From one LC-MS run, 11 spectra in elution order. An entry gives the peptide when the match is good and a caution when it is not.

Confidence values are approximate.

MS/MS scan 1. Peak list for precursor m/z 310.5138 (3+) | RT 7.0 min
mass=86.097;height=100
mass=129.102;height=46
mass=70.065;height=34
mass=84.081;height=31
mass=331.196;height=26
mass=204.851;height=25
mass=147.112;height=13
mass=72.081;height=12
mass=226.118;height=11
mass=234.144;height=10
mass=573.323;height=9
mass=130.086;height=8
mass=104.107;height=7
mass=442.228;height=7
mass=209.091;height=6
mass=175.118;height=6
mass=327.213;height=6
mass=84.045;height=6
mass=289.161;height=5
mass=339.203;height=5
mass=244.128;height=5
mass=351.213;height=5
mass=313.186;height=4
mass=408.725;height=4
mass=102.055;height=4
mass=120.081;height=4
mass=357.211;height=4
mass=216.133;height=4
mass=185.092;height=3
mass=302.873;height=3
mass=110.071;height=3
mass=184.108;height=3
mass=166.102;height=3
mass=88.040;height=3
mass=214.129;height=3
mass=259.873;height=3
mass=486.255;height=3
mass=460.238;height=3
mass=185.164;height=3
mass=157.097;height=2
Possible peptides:
  LDKLEPSK - high, 99%
Observed mass: 928.520 Da
Explained peaks:
| m/z | ion |
|---|---|
| 70.065 | imm(P) |
| 84.045 | imm(E-H2O) |
| 84.081 | imm(K-NH3) |
| 86.097 | imm(L/I) |
| 88.040 | imm(D) |
| 102.055 | imm(E) |
| 129.102 | y1-H2O |
| 130.086 | y1-NH3 |
| 147.112 | y1 |
| 157.097 | y3-H2O++ |
| 166.102 | y3++ |
| 185.092 | internal PS |
| 216.133 | y2-H2O |
| 234.144 | y2 |
| 244.128 | internal DK |
| 313.186 | y3-H2O |
| 331.196 | y3 |
| 339.203 | b3-H2O |
| 351.213 | y6++ |
| 357.211 | b3 |
| 408.725 | y7++ |
| 442.228 | y4-H2O |
| 460.238 | y4 |
| 486.255 | internal DKLE |
| 573.323 | y5 |

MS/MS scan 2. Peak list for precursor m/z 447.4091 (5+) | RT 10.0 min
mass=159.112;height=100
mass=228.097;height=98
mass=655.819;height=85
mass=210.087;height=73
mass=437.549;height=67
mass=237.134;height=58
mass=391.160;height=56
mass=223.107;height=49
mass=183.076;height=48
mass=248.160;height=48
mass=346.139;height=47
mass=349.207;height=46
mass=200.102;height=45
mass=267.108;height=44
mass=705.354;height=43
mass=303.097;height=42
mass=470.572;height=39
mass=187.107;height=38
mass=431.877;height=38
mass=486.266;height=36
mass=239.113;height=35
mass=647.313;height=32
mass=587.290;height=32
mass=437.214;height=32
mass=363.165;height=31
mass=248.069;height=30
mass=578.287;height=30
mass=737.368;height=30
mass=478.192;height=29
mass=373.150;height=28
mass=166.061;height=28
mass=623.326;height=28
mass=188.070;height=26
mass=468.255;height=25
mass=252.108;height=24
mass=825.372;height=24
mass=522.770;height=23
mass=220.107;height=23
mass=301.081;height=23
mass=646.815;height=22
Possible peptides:
  (+26)-NSYSC(cam)SVVHEGLHNHHTTK - fairly high, 90%
Observed mass: 2232.009 Da
Explained peaks:
| m/z | ion |
|---|---|
| 159.112 | internal SV-CO |
| 187.107 | internal SV |
| 200.102 | a2 |
| 210.087 | b2-H2O |
| 228.097 | b2 |
| 237.134 | internal VH |
| 239.113 | internal HT |
| 248.069 | internal SC(cam) |
| 248.160 | y2 |
| 252.108 | internal HN |
| 267.108 | internal HE |
| 349.207 | y3 |
| 363.165 | a3 |
| 373.150 | b3-H2O |
| 391.160 | b3 |
| 437.214 | internal HEGL |
| 437.549 | y11+++ |
| 468.255 | y4-H2O |
| 470.572 | y12+++ |
| 478.192 | b4 |
| 486.266 | y4 |
| 522.770 | y9++ |
| 578.287 | y10-H2O++ |
| 587.290 | y10++ |
| 623.326 | y5 |
| 646.815 | y11-H2O++ |
| 647.313 | y11-NH3++ |
| 655.819 | y11++ |
| 705.354 | y12++ |
| 737.368 | y6 |

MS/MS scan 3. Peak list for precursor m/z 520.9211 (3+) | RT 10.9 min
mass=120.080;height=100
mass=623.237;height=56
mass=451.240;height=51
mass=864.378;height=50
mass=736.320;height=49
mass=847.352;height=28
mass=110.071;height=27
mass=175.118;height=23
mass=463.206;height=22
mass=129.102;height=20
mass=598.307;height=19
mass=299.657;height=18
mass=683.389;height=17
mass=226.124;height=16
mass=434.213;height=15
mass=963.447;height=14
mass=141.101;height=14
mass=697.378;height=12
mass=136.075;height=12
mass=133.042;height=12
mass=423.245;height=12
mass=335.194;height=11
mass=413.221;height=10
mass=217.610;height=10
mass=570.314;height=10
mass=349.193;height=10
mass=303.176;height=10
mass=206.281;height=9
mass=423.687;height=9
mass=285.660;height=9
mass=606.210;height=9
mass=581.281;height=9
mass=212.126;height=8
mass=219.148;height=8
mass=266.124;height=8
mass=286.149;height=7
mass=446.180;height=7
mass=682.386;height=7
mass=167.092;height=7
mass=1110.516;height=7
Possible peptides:
  (cam)-KGAHFVQLC(cam)C(cam)QR - low, 60%
  KGAH(cam)FVQLC(cam)C(cam)QR - very low, 15%
Observed mass: 1559.741 Da
Explained peaks (top candidate):
| m/z | ion |
|---|---|
| 110.071 | imm(H) |
| 120.080 | imm(F) |
| 133.042 | imm(C(cam)) |
| 175.118 | y1 |
| 217.610 | b4-NH3++ |
| 226.124 | b4++ |
| 266.124 | internal GAH |
| 286.149 | y2-NH3 |
| 299.657 | b5++ |
| 303.176 | y2 |
| 349.193 | b6++ |
| 413.221 | b7++ |
| 423.245 | a4 |
| 434.213 | b4-NH3 |
| 446.180 | y3-NH3 |
| 451.240 | b4 |
| 463.206 | y3 |
| 570.314 | a5 |
| 581.281 | b5-NH3 |
| 598.307 | b5 |
| 606.210 | y4-NH3 |
| 623.237 | y4 |
| 697.378 | b6 |
| 736.320 | y5 |
| 847.352 | y6-NH3 |
| 864.378 | y6 |
| 963.447 | y7 |
| 1110.516 | y8 |

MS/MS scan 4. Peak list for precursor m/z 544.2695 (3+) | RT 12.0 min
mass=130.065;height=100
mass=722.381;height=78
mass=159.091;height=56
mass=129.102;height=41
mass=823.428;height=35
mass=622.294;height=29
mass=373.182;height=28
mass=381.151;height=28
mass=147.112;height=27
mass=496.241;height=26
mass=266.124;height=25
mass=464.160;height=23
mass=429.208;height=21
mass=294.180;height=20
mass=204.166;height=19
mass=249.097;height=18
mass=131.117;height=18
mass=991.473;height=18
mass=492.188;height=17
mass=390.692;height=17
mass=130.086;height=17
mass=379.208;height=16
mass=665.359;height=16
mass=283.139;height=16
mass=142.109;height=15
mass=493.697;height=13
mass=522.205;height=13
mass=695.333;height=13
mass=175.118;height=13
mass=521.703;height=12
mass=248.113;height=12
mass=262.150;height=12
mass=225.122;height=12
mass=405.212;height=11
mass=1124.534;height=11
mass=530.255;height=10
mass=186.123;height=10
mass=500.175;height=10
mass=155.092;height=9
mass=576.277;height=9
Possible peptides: no peptide assigned
Observed mass: 1629.787 Da

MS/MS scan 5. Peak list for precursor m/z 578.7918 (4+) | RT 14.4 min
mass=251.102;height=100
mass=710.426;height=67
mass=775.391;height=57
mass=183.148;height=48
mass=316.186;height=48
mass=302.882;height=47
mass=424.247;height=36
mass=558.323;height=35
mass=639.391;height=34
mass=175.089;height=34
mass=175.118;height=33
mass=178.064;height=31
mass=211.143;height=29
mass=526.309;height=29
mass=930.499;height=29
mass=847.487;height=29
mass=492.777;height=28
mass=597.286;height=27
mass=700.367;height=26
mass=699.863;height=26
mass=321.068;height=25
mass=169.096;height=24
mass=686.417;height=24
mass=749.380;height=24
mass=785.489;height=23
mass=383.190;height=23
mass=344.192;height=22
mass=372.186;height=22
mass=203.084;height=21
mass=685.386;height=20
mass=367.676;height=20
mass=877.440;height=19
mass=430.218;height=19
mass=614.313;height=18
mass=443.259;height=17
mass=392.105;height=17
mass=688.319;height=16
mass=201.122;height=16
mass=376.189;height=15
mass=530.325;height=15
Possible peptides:
  (+26)-KSGVTDHYALDDHHALHLTR - very low, 30%
Observed mass: 2311.138 Da
Explained peaks:
| m/z | ion |
|---|---|
| 175.118 | y1 |
| 367.676 | b7-NH3++ |
| 376.189 | b7++ |
| 424.247 | y7++ |
| 492.777 | y8++ |
| 526.309 | y4 |
| 597.286 | b6-NH3 |
| 614.313 | b6 |
| 639.391 | y5 |
| 699.863 | y12++ |
| 700.367 | y12++ iso1 |
| 710.426 | y6 |
| 847.487 | y7 |

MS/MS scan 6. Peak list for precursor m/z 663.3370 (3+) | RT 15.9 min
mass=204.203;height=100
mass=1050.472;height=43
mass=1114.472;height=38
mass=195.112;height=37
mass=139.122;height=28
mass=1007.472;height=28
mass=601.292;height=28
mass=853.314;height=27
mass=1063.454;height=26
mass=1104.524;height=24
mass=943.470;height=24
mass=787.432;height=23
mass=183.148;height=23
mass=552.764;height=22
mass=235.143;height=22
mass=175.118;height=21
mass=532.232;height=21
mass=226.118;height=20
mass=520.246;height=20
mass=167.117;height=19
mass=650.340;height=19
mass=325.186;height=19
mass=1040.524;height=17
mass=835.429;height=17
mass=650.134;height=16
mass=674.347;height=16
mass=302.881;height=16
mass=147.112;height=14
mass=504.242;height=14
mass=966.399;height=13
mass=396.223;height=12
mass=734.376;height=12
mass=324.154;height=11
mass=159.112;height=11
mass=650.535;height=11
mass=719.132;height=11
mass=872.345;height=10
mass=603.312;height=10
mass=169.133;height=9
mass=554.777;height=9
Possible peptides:
  AP(ox)QVYVLPPPEEEM(ox)TKK - very low, 25%
Observed mass: 1986.989 Da
Explained peaks:
| m/z | ion |
|---|---|
| 147.112 | y1 |
| 504.242 | y8++ |
| 552.764 | y9++ |
| 601.292 | y10++ |
| 674.347 | b6 |
| 787.432 | b7 |
| 943.470 | y8-CH4SO |
| 1007.472 | y8 |
| 1040.524 | y9-CH4SO |
| 1104.524 | y9 |

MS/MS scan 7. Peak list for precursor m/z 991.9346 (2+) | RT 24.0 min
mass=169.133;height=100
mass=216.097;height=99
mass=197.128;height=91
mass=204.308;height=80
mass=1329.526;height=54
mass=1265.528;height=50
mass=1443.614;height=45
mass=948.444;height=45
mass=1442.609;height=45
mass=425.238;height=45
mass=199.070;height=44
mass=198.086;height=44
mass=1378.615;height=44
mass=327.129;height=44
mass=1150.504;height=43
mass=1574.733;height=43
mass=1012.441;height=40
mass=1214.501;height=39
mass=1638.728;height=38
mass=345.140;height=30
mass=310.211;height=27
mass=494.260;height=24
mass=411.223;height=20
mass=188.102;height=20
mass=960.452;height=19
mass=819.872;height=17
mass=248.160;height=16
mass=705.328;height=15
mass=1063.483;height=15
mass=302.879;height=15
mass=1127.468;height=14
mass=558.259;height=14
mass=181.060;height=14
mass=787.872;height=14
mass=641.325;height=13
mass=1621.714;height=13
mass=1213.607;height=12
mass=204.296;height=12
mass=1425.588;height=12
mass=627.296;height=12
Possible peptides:
  NTEPVLDSDSSYFMYSK - low, 40%
Observed mass: 1981.855 Da
Explained peaks:
| m/z | ion |
|---|---|
| 169.133 | internal PV-CO |
| 188.102 | a2 |
| 197.128 | internal PV |
| 198.086 | b2-H2O |
| 199.070 | b2-NH3 |
| 216.097 | b2 |
| 310.211 | internal PVL |
| 327.129 | b3-H2O |
| 345.140 | b3 |
| 425.238 | internal PVLD |
| 627.296 | internal PVLDSD |
| 819.872 | y14++ |
| 1012.441 | y8 |
| 1127.468 | y9 |
| 1214.501 | y10 |
| 1329.526 | y11 |
| 1425.588 | y12-NH3 |
| 1442.609 | y12 |
| 1443.614 | y12 iso1 |
| 1621.714 | y14-NH3 |
| 1638.728 | y14 |

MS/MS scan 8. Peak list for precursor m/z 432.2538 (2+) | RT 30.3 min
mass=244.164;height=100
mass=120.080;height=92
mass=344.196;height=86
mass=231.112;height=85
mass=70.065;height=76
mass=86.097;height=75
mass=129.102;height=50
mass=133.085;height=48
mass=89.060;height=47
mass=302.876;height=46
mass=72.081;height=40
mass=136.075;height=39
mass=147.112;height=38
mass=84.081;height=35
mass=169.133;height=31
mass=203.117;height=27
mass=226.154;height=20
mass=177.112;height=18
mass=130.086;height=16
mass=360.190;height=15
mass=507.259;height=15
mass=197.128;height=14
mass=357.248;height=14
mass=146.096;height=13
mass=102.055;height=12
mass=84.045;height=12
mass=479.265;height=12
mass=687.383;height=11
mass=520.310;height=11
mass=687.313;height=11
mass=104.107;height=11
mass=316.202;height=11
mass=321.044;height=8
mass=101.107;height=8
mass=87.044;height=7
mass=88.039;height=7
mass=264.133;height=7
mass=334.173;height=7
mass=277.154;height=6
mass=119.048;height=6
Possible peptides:
  (+26)-FGLYLPK - fairly high, 90%
Observed mass: 862.493 Da
Explained peaks:
| m/z | ion |
|---|---|
| 70.065 | imm(P) |
| 84.081 | imm(K-NH3) |
| 86.097 | imm(L/I) |
| 101.107 | imm(K) |
| 120.080 | imm(F) |
| 129.102 | y1-H2O |
| 130.086 | y1-NH3 |
| 136.075 | imm(Y) |
| 146.096 | a1 |
| 147.112 | y1 |
| 203.117 | a2 |
| 226.154 | y2-H2O |
| 231.112 | b2 |
| 244.164 | y2 |
| 277.154 | internal LY |
| 316.202 | a3 |
| 334.173 | internal GLY |
| 344.196 | b3 |
| 357.248 | y3 |
| 479.265 | a4 |
| 507.259 | b4 |
| 520.310 | y4 |

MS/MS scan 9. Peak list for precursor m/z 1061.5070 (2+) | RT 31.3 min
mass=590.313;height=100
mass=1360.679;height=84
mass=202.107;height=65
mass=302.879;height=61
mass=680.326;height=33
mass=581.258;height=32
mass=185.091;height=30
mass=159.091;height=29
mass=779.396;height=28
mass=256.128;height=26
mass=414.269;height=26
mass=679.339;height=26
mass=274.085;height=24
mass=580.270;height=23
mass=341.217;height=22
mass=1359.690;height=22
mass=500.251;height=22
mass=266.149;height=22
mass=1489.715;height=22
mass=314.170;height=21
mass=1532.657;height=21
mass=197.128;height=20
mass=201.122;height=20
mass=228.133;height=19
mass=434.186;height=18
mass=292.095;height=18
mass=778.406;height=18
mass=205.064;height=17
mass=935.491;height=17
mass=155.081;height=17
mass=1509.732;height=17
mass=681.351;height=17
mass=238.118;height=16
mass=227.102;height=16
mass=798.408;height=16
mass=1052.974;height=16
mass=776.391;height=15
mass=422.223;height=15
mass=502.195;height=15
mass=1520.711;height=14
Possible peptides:
  GM(ox)SLNLEPDNVGVVVFGN(deam)DK isolated at M+1 - medium, 70%
  GM(ox)SLN(deam)LEPDNVGVVVFGN(deam)DK - very low, 20%
Observed mass: 2120.999 Da (M+1 peak)
Explained peaks (top candidate):
| m/z | ion |
|---|---|
| 205.064 | b2 |
| 274.085 | b3-H2O |
| 292.095 | b3 |
| 341.217 | internal LNL |
| 434.186 | y4 |
| 502.195 | b5-NH3 |
| 581.258 | y5 |
| 680.326 | y6 |
| 779.396 | y7 |
| 935.491 | y9 |
| 1360.679 | y13 |
| 1489.715 | y14 |

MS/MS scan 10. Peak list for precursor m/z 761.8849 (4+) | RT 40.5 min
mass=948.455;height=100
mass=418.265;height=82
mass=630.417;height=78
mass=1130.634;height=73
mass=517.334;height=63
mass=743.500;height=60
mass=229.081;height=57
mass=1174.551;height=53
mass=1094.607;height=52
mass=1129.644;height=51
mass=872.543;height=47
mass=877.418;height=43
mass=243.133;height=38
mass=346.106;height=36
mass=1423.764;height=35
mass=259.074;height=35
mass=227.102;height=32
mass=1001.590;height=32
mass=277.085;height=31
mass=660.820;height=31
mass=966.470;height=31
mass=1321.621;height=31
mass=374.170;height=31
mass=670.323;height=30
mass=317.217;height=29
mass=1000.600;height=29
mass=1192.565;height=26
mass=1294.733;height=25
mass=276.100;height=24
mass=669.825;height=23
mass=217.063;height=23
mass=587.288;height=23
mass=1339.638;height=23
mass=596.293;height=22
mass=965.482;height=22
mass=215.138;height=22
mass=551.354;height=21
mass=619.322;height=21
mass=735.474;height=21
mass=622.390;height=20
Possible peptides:
  Q(deam)FAPIHAEAPEFIEM(ox)SVEQEILVTGIK isolated at M+1 - medium, 70%
  Q(deam)FAPIHAEAPEFIEM(ox)SVEQ(deam)EILVTGIK - very low, 15%
Observed mass: 3043.510 Da (M+1 peak)
Explained peaks (top candidate):
| m/z | ion |
|---|---|
| 215.138 | internal IE-CO |
| 227.102 | internal PE |
| 243.133 | internal IE |
| 259.074 | internal EM(ox)-H2O |
| 277.085 | internal EM(ox) |
| 317.217 | y3 |
| 374.170 | internal PEF |
| 418.265 | y4 |
| 517.334 | y5 |
| 619.322 | internal PIHAEA |
| 630.417 | y6 |
| 670.323 | b12++ |
| 743.500 | y7 |
| 872.543 | y8 |
| 877.418 | b8-H2O |
| 948.455 | b9-H2O |
| 966.470 | b9 |
| 1000.600 | y9 |
| 1129.644 | y10 |
| 1174.551 | b11-H2O |
| 1192.565 | b11 |
| 1321.621 | b12-H2O |
| 1339.638 | b12 |

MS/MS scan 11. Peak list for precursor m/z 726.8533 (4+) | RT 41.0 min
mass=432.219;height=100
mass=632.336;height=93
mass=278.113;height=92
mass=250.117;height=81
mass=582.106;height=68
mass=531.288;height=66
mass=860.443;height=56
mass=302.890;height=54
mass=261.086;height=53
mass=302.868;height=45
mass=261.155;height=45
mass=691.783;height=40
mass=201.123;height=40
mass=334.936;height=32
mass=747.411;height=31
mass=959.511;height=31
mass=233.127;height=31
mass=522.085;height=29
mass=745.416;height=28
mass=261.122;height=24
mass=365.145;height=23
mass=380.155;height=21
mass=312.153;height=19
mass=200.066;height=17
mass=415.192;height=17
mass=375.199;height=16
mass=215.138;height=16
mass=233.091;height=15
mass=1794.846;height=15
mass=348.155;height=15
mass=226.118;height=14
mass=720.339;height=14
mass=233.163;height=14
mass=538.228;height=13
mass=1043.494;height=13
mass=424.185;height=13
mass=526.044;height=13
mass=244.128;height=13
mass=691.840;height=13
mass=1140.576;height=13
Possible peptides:
  NYSPYYN(deam)TIDDLKDQIVDLTVGNNK isolated at M+1 - medium, 70%
  NYSPYYNTIDDLKDQ(deam)IVDLTVGNNK isolated at M+1 - very low, 15%
Observed mass: 2903.384 Da (M+1 peak)
Explained peaks (top candidate):
| m/z | ion |
|---|---|
| 201.123 | internal TV |
| 215.138 | internal TI |
| 233.127 | internal PY-CO |
| 244.128 | y2-NH3 |
| 250.117 | a2 |
| 261.086 | b2-NH3 |
| 261.122 | internal PY |
| 261.155 | y2 |
| 278.113 | b2 |
| 348.155 | internal YSP |
| 365.145 | b3 |
| 375.199 | y3 |
| 415.192 | y4-NH3 |
| 424.185 | internal PYY |
| 432.219 | y4 |
| 531.288 | y5 |
| 632.336 | y6 |
| 745.416 | y7 |
| 860.443 | y8 |
| 959.511 | y9 |

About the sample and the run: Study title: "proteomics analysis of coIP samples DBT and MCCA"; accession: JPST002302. The sample was taken from Mus musculus. Cleaved with trypsin. Note that the data were acquired on Q Exactive with HCD fragmentation.